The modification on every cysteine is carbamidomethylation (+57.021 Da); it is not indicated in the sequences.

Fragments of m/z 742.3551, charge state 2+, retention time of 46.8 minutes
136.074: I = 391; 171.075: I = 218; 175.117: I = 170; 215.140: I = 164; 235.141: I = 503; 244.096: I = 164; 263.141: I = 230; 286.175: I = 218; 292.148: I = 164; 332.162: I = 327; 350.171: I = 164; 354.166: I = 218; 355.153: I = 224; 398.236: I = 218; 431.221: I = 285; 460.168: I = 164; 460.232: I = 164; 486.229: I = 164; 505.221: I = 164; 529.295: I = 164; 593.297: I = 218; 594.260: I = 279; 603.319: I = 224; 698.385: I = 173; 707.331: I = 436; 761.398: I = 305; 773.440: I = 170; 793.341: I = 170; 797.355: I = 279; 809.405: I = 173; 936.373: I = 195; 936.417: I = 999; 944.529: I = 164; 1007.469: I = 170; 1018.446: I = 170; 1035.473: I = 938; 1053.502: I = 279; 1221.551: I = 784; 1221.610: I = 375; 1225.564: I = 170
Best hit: YVSVVNDLCCVR
Estimated confidence: 99%
PTMs: only the fixed ones
Formula: C62H102N18O20S2
Precursor error: -0.2 ppm
Matched intensity: 53%
Precursor neutral mass: 1482.696 Da
Peak assignments:
m/z 175.12: y1
m/z 594.26: y4
m/z 707.33: y5
m/z 936.42: y7
m/z 1035.47: y8
m/z 1221.55: y10
m/z 263.14: b2
m/z 350.17: b3
m/z 1018.45: y8-NH3
m/z 332.16: b3-H2O
m/z 431.22: b4-H2O
m/z 235.14: a2
m/z 286.18: int(VSV)
m/z 136.07: immonium Y

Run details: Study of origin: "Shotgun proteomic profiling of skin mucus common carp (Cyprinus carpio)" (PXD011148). Source organism: Cyprinus carpio. Sample details: material: skin mucus; treatment: non-exposed control; group: non-exposed control. The proteins were cleaved with trypsin. Instrument used: TripleTOF 5600.